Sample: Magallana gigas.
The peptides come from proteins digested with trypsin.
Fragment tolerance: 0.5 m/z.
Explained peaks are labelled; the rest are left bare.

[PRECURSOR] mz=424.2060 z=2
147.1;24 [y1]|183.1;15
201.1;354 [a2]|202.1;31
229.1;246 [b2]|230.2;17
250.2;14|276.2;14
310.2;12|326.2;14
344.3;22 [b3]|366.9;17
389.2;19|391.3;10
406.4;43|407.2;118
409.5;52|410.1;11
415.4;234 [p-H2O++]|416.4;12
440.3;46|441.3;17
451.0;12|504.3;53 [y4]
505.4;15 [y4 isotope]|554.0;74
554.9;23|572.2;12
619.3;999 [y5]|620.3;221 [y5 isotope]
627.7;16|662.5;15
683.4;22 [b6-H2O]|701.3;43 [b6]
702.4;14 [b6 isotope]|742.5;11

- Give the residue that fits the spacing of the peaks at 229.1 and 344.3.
  The two peaks differ by 115.2; this matches aspartate (D), residue mass 115.0.

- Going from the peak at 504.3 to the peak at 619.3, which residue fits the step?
  gap=115.0; residue=aspartate (D); residue mass=115.0

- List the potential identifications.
    DLDDLEK	high

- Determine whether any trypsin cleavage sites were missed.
  The peptide contains none.

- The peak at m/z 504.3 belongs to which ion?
  Ion: y4. m/z: 504.3. Corresponds to the last 4 residues (DLEK), charge 1+.